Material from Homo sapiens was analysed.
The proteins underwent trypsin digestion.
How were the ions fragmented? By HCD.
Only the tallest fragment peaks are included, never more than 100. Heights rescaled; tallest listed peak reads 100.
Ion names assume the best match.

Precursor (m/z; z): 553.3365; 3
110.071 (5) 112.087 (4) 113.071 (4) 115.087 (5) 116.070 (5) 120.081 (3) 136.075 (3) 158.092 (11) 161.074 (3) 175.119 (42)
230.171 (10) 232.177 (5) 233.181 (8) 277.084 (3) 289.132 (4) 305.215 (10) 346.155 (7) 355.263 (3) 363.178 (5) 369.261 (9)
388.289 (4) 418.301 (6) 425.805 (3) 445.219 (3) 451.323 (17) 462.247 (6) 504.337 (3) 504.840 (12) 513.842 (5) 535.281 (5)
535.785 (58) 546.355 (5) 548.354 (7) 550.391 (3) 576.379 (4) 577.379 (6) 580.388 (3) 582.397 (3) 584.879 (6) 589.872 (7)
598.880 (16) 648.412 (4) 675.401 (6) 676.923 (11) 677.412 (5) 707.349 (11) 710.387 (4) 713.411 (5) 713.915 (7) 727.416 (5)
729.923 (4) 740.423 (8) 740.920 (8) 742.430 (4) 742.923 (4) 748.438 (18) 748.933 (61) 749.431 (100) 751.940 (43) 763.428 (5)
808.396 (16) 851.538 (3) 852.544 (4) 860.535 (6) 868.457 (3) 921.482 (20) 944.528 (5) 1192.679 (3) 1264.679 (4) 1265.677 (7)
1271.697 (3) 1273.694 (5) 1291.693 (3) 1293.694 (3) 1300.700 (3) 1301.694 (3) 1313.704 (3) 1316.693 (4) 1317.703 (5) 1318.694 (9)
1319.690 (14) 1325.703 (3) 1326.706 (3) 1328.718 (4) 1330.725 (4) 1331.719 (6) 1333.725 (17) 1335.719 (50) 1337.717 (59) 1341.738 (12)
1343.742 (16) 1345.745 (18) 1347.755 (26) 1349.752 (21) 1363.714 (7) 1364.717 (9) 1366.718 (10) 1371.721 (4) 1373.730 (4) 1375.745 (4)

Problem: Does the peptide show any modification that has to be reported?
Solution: Yes, it carries a TMTpro tag on the N-terminus and a TMTpro tag on K1.

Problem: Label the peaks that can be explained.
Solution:
imm(R-NH3): 112.087
y1-NH3: 158.092
y1: 175.119
y2-NH3: 289.132
tag ion: 305.215
y3-NH3: 346.155
y3: 363.178
b1++: 369.261
b2++: 425.805
y4-NH3: 445.219
y4: 462.247
b4++: 504.840
b5++: 548.354
b6-H2O++: 589.872
b6++: 598.880
b7++: 648.412
b8++: 676.923
y7: 707.349
y8: 808.396
y9: 921.482

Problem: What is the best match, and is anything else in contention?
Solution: (tmtpro)-K(tmtpro)LTGSTVGMR
Certainty: almost certain
Other candidates: n/a

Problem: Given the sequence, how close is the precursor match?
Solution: Taking 553.3353 as the calculated m/z, the error equals +2.1 ppm.

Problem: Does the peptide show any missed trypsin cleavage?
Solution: 1 left uncut: after K1.